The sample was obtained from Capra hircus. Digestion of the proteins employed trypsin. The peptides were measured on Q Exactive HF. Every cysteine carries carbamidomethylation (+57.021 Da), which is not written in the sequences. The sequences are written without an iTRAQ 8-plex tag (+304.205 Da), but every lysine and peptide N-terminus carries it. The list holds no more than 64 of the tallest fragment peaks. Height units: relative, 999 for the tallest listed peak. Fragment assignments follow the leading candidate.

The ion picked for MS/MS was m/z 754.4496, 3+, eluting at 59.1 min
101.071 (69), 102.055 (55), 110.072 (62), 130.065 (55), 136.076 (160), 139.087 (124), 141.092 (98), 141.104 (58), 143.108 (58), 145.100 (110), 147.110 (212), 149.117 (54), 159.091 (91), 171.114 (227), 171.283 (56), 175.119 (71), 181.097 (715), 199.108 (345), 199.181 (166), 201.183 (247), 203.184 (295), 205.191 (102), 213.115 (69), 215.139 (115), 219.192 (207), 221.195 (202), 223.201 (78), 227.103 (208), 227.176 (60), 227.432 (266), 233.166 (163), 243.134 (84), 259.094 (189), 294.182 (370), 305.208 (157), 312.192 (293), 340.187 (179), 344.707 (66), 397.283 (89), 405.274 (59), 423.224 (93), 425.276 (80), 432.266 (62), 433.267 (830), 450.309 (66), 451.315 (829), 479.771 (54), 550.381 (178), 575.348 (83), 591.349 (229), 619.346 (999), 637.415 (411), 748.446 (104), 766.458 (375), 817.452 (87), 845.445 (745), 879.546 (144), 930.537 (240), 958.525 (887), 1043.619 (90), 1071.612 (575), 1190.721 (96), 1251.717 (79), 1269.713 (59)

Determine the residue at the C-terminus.
Lysine (K)

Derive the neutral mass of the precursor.
2260.327 Da, found by subtracting 1.00728 from the m/z and multiplying the difference by 3.

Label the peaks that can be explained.
451.315 y1 +K
550.381 y2 +V
637.415 y3 +S
766.458 y4 +E
879.546 y5 +I
1190.721 y8 +PTL
433.267 b1 +Q
619.346 b2 +W
845.445 b4 +PE
958.525 b5 +L
1071.612 b6 +I
1269.713 b8 +PT
1251.717 b8-H2O
405.274 a1
591.349 a2
817.452 a4
1043.619 a6
748.446 precursor-H2O 3+
171.114 internal PT-CO
181.097 internal PT-H2O
199.108 internal PT
199.181 internal LI-CO
215.139 internal TL
227.103 internal PE
227.176 internal LI
243.134 internal EL
294.182 internal IPT-H2O
312.192 internal IPT
340.187 internal PEL
425.276 internal LIPT
101.071 Imm-Q
102.055 Imm-E
159.091 Imm-W
305.208 whole tag

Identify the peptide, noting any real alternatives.
- QWPELIPTLIESVK - 0.99

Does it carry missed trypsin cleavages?
None.

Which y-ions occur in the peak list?
y1, y2, y3, y4, y5 and y8.

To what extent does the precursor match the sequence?
Calc. m/z 754.4504, error -1.0 ppm.